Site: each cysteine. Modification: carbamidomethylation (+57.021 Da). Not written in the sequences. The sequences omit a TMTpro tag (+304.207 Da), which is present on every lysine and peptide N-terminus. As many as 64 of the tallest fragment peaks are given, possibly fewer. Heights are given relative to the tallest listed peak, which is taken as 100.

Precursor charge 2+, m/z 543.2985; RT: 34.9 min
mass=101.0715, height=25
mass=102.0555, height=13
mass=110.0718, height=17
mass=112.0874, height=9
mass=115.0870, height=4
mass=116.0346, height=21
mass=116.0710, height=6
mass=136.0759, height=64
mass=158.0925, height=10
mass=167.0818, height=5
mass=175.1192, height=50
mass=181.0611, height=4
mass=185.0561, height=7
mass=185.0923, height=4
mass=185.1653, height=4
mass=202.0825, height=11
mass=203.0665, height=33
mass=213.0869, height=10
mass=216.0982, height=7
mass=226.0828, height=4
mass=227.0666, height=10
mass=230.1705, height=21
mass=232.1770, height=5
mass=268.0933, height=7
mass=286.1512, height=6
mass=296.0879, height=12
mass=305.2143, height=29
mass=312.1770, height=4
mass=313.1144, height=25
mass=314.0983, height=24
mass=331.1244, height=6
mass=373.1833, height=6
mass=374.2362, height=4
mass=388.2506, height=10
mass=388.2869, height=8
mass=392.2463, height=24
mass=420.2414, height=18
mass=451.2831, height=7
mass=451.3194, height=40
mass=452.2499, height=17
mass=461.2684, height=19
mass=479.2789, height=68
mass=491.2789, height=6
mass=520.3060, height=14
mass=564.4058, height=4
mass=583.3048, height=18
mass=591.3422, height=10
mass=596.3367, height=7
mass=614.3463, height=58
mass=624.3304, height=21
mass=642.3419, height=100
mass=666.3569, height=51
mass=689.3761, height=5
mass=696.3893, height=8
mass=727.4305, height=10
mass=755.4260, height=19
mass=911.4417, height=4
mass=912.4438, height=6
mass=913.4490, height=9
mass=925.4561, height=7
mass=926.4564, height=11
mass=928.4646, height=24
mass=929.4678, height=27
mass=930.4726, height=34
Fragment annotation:
175.12: y1 +R
666.36: y6
420.24: b1 +D
583.30: b2 +Y
696.39: b3 +L
158.09: y1-NH3
286.15: y3-NH3
373.18: y4-NH3
392.25: a1
216.10: internal SAG
112.09: immonium R-NH3
136.08: immonium Y
305.21: whole tag
ID: DYLSAGR - 90%
Mods: only the fixed ones | Formula: C41[13C]7H77N11[15N]2O15 | Theoretical neutral mass: 1084.5838 Da | Matched intensity: 26% | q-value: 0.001 | Measured neutral mass: 1084.582 Da

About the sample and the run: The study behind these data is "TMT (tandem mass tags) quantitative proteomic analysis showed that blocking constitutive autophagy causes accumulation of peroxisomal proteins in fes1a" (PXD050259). organism=Arabidopsis thaliana. Sample details: material: seedlings; medium: MS solid medium. The peptides result from digestion with trypsin. The measurements used Q Exactive HF as the mass spectrometer and HCD for fragmentation.